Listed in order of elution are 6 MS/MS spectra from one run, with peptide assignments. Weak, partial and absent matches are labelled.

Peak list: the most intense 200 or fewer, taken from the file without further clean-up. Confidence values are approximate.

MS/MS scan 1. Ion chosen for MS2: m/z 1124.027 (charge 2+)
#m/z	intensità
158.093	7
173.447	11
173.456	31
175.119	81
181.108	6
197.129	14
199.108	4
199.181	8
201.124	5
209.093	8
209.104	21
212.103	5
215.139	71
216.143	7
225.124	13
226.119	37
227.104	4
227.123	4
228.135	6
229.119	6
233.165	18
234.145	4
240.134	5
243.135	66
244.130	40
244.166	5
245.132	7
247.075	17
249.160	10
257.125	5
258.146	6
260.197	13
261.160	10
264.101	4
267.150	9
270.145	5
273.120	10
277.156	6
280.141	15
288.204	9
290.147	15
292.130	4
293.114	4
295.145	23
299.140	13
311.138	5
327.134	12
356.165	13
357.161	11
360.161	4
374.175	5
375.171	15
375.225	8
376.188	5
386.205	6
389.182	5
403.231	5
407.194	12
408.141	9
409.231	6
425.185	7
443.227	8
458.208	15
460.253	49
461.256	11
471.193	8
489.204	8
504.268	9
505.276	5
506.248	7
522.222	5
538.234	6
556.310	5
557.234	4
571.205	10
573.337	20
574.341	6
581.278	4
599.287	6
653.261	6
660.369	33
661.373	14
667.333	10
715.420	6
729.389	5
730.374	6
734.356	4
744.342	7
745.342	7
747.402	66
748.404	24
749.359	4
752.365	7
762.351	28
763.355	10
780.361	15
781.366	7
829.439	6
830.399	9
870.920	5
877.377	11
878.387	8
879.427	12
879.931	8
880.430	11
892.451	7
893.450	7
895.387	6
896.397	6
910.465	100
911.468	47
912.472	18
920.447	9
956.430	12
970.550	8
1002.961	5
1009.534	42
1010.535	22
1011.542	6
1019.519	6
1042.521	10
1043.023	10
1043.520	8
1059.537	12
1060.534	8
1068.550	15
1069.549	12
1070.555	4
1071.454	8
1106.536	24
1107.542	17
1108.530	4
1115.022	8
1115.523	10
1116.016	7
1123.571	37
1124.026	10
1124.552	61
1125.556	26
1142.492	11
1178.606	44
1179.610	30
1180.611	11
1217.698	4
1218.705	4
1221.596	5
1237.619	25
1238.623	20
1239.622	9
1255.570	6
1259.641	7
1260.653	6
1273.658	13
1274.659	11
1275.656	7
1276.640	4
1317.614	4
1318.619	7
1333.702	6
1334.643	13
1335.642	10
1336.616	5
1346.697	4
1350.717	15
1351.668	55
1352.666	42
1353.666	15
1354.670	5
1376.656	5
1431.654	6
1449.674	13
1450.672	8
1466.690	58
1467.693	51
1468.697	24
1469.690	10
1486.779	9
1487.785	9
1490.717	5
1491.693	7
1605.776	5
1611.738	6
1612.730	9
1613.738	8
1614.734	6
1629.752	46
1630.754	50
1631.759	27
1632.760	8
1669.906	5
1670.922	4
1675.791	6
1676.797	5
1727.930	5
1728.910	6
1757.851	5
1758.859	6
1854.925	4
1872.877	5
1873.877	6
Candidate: unassigned
Some peaks fit a peptide that may have been co-isolated: ELMDKYDNNNVYSSLGLDR (2+, m/z 1123.52): y1 = 175.119, b2 = 243.135, y2 = 290.147, b3 = 374.175, y3 = 403.231, y4 = 460.253, b4 = 489.204, y5 = 573.337, y6 = 660.369, y7 = 747.402, b6 = 780.361, b7 = 895.387, y8 = 910.465, y9 = 1009.534, y10 = 1123.571, y11 = 1237.619, y12 = 1351.668, y13 = 1466.690, y14 = 1629.752, y15 = 1757.851, y16 = 1872.877

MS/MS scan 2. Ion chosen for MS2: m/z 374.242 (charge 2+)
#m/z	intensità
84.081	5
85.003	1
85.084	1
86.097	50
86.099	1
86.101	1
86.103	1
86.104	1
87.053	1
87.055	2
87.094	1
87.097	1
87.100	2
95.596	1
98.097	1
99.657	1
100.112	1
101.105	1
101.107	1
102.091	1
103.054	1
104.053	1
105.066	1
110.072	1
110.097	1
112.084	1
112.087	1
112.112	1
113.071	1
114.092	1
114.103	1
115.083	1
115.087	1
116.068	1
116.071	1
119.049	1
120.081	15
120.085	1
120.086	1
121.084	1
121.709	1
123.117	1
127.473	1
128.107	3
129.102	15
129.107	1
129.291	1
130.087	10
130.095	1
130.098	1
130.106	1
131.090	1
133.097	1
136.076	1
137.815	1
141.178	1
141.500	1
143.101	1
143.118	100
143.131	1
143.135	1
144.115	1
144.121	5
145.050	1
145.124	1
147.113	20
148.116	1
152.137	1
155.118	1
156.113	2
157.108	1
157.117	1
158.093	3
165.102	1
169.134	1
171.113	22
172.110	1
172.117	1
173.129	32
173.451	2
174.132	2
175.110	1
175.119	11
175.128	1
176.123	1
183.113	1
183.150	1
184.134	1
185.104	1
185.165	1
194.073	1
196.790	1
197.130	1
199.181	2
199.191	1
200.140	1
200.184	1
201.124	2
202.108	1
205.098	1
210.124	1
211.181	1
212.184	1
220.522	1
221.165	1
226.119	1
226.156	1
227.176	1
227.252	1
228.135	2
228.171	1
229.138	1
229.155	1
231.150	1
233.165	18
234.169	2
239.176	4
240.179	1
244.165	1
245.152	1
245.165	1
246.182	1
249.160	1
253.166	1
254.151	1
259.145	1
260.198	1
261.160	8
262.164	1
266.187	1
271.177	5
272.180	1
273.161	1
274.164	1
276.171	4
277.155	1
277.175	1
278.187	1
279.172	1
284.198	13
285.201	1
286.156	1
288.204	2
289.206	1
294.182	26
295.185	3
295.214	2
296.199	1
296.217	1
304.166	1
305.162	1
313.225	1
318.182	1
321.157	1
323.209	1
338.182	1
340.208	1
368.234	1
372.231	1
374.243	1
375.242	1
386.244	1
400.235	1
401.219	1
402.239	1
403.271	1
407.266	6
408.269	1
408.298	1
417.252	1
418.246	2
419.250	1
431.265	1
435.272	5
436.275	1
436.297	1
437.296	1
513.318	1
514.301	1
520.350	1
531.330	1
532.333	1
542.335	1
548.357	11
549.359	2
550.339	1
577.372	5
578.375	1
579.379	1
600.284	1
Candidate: GIGILFK - 85%
Calculated mass: 746.4691 Da
From protein: 4-hydroxy-3-methylbut-2-en-1-yl diphosphate synthase (flavodoxin) (ispG, Q8RG40)
Protein positions: 318-324
Ion assignments: Imm-K-NH3 = 84.081, Imm-K-NH3 M+1 = 85.084, Imm-L/I = 86.097, Imm-K = 101.107, Imm-F = 120.081, Imm-F M+1 = 121.084, y1-H2O = 129.102, y1-NH3 = 130.087, a2 = 143.118, y1 = 147.113, y1 M+1 = 148.116, b2 = 171.113, b2 M+1 = 172.117, IL-CO internal = 199.181, a3 = 200.140, IL-CO internal M+1 = 200.184, b3-H2O = 210.124, IL internal = 227.176, b3 = 228.135, b3 M+1 = 229.138, LF-CO internal = 233.165, LF-CO internal M+1 = 234.169, LF internal = 261.160, LF internal M+1 = 262.164, y2-H2O = 276.171, y2-NH3 = 277.155, y2-H2O M+1 = 277.175, IGI internal = 284.198, IGI internal M+1 = 285.201, y2 = 294.182, y2 M+1 = 295.185, b4-H2O = 323.209, precursor++ = 374.243, y3 = 407.266, y3 M+1 = 408.269, GILF internal = 431.265, b5-H2O = 436.297, b5-H2O M+1 = 437.296, y4 = 520.350, y5 = 577.372, y5 M+1 = 578.375, y5 M+2 = 579.379

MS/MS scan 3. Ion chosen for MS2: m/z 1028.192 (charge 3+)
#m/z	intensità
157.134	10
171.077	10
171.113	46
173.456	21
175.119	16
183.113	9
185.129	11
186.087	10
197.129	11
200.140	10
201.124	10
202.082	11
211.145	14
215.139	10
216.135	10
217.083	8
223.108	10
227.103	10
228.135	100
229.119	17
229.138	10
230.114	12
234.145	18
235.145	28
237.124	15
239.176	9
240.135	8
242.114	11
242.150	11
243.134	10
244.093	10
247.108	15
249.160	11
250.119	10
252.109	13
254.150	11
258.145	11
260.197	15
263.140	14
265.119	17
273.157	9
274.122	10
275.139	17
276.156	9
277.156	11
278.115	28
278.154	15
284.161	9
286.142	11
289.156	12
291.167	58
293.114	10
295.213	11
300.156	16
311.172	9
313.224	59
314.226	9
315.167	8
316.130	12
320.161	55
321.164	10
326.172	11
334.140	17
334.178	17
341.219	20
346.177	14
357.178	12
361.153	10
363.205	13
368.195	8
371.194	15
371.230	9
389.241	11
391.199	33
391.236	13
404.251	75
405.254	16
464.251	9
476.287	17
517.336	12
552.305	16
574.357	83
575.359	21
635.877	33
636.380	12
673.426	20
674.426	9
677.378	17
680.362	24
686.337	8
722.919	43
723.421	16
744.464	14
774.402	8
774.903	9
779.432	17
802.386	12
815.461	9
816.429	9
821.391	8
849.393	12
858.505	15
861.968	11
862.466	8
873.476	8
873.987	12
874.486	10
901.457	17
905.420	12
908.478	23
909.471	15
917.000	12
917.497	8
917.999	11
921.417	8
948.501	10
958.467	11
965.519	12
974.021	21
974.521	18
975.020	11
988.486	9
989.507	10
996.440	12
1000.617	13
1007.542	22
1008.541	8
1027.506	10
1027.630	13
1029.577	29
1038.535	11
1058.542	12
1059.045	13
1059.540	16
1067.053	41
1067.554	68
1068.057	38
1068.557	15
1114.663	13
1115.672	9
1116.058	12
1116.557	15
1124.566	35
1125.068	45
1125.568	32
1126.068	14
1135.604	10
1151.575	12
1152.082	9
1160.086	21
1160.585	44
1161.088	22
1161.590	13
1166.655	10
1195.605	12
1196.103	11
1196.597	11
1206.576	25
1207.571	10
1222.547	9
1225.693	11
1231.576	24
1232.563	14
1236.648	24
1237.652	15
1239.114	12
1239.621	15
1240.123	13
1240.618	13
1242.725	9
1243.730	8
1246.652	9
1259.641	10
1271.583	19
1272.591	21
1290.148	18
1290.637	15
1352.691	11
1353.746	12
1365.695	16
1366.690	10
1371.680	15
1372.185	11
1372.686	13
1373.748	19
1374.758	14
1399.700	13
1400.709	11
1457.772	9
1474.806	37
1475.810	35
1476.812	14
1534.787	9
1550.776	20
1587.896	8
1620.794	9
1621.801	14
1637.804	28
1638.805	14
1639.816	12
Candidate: GIGIYTSAANGENSGTITM(ox)QNKNAVGILGSK - 90%
Calculated mass: 3081.5401 Da
From protein: Outer membrane autotransporter barrel domain protein (HMPREF0397_0489, D5RBA4)
Protein positions: 1167-1197
Ion assignments: b2 = 171.113, a3 = 200.140, y2-H2O = 216.135, b3 = 228.135, b3 M+1 = 229.138, SAA internal = 230.114, y2 = 234.145, LGS-H2O internal = 240.135, LGS internal = 258.145, y3-H2O = 273.157, y3 = 291.167, a4 = 313.224, a4 M+1 = 314.226, GIY internal = 334.178, b4 = 341.219, ILGS internal = 371.230, y4 = 404.251, y4 M+1 = 405.254, y5 = 517.336, y6 = 574.357, y6 M+1 = 575.359, y7 = 673.426, y7 M+1 = 674.426, y8 = 744.464, b9-H2O = 816.429, y9 = 858.505, y22-H2O++ = 1116.058, y22-H2O++ M+1 = 1116.557, y23-H2O++ = 1151.575, y23-H2O++ M+1 = 1152.082, y23++ = 1160.585, y23++ M+1 = 1161.088, y23++ M+2 = 1161.590, y26++ = 1290.148, y27++ = 1371.680, y27++ M+1 = 1372.185, y27++ M+2 = 1372.686
Likely co-fragmented peptide: GVYVSGQETQVEVQYELK (2+, m/z 1028.51): y2 = 260.197, b3 = 320.161, y3 = 389.241, y4 = 552.305, y5 = 680.362, y6 = 779.432, y7 = 908.478, y8 = 1007.542, y9 = 1135.604, y10 = 1236.648, y11 = 1365.695, y13 = 1550.776, y14 = 1637.804

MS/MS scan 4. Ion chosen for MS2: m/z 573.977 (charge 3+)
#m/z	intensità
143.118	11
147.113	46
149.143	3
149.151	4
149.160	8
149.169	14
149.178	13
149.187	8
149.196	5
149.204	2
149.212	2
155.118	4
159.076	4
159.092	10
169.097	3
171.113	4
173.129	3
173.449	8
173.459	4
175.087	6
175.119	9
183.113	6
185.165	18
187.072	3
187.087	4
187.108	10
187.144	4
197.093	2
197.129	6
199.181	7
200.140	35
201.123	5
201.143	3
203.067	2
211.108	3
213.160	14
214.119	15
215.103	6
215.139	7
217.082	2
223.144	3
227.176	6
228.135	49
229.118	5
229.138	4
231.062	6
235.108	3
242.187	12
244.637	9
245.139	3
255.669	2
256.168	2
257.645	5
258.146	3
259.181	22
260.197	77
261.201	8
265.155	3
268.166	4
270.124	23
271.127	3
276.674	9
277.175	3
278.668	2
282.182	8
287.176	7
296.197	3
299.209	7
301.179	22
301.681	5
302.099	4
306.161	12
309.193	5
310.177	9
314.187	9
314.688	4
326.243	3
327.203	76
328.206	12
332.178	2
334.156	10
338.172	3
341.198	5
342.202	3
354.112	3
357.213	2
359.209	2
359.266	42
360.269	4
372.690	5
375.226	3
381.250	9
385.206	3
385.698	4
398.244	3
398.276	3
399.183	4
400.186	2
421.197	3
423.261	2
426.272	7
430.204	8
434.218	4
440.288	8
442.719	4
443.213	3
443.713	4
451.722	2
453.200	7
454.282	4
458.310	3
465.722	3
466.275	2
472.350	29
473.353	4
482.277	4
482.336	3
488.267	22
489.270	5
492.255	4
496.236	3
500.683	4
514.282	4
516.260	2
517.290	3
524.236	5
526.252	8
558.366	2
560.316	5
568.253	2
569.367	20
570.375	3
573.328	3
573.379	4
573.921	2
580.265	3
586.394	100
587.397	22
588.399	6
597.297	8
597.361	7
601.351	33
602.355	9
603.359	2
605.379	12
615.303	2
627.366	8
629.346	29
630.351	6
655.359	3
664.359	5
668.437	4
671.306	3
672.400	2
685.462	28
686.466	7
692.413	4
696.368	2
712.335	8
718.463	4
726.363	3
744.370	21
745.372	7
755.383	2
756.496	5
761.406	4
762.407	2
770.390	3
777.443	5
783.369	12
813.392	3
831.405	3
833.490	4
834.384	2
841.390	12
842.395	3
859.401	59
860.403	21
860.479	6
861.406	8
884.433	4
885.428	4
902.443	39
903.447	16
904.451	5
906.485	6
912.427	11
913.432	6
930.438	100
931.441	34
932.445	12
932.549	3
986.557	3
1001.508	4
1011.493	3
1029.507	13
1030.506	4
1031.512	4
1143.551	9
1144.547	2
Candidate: no peptide assigned

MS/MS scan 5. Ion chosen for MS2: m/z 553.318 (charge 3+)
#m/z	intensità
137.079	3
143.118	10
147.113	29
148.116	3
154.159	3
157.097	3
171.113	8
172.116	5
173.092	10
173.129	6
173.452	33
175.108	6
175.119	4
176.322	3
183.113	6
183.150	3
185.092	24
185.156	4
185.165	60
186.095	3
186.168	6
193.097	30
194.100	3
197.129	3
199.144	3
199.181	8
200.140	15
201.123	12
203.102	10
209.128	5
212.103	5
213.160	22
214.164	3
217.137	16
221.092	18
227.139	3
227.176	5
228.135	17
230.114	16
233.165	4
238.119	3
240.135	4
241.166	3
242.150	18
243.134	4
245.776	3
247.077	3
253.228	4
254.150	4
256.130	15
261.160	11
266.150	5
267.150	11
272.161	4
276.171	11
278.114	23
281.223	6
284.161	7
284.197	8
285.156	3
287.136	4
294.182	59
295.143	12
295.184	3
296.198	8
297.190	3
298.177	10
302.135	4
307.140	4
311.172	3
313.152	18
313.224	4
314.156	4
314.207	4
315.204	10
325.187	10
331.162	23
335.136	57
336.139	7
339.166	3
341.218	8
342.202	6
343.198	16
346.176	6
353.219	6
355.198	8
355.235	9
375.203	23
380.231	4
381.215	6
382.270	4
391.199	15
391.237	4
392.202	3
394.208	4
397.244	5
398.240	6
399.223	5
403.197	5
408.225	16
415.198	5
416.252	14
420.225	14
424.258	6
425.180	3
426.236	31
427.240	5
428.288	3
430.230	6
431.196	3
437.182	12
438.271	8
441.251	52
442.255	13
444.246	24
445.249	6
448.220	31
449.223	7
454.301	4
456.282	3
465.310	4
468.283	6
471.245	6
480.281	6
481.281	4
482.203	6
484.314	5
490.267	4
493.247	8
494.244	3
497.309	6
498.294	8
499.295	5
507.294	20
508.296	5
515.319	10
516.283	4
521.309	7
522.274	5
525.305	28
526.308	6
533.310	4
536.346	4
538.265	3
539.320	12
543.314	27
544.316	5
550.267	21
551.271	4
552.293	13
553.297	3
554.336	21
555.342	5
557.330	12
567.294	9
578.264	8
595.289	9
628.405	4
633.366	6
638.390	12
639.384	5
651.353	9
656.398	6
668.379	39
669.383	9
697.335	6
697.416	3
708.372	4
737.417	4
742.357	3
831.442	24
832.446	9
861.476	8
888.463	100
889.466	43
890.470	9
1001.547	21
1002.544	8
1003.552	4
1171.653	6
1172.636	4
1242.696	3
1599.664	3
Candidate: not identified
Some peaks fit a peptide that may have been co-isolated: IVTTAGLLGYNLFFK (3+, m/z 552.98): y1 = 147.113, b2 = 213.160, y2 = 294.182, b3 = 314.207, y3 = 441.251, b6 = 543.314, y4 = 554.336, b7 = 656.398, y5 = 668.379, y6 = 831.442, y7 = 888.463, y8 = 1001.547, y10 = 1171.653, y11 = 1242.696

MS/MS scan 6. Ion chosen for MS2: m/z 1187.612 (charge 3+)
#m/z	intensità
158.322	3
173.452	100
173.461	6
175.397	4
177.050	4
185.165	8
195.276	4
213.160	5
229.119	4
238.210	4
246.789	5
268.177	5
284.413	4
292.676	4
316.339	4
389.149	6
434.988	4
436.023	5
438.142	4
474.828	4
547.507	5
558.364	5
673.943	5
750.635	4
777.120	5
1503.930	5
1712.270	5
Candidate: not identified

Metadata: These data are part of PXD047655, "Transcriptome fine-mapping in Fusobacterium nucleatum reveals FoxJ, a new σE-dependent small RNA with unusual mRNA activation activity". Sample organism: Fusobacterium nucleatum subsp. nucleatum ATCC 23726. Experimental condition: strain: ATCC 23726; material: cells; genome: NZ_CP028109.1. Proteins were subjected to digestion with trypsin. MS2 spectra: HCD, acquired on Orbitrap Fusion.